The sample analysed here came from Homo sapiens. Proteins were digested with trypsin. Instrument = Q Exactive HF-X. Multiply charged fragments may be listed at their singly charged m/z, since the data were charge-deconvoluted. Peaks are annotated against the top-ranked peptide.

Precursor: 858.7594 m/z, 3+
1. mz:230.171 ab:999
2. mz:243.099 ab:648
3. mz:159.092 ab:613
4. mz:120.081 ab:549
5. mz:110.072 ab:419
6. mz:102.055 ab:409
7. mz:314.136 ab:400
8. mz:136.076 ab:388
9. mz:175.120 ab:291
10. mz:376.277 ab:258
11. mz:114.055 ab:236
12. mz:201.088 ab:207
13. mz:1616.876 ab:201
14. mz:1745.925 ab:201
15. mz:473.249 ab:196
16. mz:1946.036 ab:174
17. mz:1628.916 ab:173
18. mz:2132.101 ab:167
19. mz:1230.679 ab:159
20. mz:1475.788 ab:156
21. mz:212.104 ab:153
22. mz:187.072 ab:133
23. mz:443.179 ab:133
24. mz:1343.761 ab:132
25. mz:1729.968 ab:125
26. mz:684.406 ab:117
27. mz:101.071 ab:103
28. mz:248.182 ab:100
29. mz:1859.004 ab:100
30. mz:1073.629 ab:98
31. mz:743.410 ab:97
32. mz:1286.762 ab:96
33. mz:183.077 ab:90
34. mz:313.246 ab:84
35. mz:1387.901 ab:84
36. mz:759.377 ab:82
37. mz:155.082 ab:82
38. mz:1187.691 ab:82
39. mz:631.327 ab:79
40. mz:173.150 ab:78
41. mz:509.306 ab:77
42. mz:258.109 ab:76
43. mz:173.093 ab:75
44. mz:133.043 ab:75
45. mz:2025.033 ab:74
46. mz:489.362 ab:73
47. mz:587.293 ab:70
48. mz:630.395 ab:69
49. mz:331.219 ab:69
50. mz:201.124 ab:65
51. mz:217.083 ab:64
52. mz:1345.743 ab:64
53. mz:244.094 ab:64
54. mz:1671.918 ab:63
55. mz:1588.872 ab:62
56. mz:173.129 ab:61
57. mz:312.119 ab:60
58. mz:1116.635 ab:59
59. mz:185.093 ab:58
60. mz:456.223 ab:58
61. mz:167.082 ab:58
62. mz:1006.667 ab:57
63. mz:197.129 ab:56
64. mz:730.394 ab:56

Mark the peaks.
[(175.120, "y1 +R"), (473.249, "y4 +PSN"), (587.293, "y5 +N"), (759.377, "y7 +AT"), (1116.635, "y8 +K[TMT6plex]"), (1230.679, "y9 +N"), (1343.761, "y10 +L"), (1616.876, "y12 +SW"), (1745.925, "y13 +E"), (1859.004, "y14 +L"), (1946.036, "y15 +S"), (2132.101, "y17 +GE"), (114.055, "b1 +[Acetyl]-A"), (243.099, "b2 +E"), (314.136, "b3 +A"), (443.179, "b4 +E"), (456.223, "y4-NH3"), (258.109, "internal-AEG"), (102.055, "E immonium"), (159.092, "W immonium"), (230.171, "cleaved tag")]

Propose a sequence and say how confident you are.
[Acetyl]-AEAEGESLESWLNK[TMT6plex]ATNPSNR
ID confidence: firm, 99%
Other contenders: nothing close

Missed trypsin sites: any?
1 (after K14).

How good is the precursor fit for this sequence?
The expected m/z is 858.7593, making the error +0.1 ppm.

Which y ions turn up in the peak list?
y1, y4, y5, y7, y8, y9, y10, y12, y13, y14, y15 and y17.

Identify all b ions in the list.
b1, b2, b3 and b4.